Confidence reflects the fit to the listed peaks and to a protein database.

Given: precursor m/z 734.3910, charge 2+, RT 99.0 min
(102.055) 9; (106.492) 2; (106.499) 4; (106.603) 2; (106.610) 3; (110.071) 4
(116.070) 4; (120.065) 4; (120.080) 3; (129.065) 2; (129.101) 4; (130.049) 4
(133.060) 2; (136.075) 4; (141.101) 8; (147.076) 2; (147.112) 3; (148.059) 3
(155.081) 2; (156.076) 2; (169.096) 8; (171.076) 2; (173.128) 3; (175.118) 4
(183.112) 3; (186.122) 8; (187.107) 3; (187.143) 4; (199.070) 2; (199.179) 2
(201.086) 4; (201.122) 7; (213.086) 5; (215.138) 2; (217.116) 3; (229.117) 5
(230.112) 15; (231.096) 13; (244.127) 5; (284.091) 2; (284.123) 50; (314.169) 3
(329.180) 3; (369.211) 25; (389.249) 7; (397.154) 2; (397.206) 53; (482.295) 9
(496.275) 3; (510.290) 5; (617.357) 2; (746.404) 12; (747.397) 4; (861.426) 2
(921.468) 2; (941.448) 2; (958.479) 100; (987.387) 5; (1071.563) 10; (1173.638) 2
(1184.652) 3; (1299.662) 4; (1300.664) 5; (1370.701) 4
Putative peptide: PADLIPDELDTLR
How sure: confident
Elemental formula: C64H106N16O23
Monoisotopic mass: 1466.7617 Da
Intensity explained: 70%
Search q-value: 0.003
Source protein: Oxaloacetate decarboxylase subunit alpha (GXM18_01765, A0ABX6J695)
Protein positions: 407-419
Species: Blautia producta
Observed mass: 1466.767 Da
Stretches of unproven order: L9-D10, T11-L12
Fragment annotation: 958.479 y8, 397.206 b4, 284.123 b3, 369.211 a4, 746.404 y6, 1071.563 y9, 482.295 a5, 102.055 imm(E), 141.101 a2, 169.096 b2, 201.122 int(DL-CO), 389.249 y3, 510.290 b5, 229.117 int(DL), 213.086 int(PD), 1300.664 y11+i, 175.118 y1, 1299.662 y11, 1370.701 y12, 187.143 int(TL-CO), 1184.652 y10, 941.448 y8-NH3, 617.357 y5, 861.426 y7, 215.138 int(TL)

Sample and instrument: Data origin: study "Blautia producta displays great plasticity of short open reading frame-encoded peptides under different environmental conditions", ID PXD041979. Species of origin: Blautia producta ATCC 27340 = DSM 2950. Sample details: strain: DSM 2950; genome: CP039126; material: cells; time: exponential phase; medium: YCFA; extract: low-molecular-weight fraction, basic depletion (ACN/TEAB). Digestion was done with trypsin. Acquired with HCD fragmentation.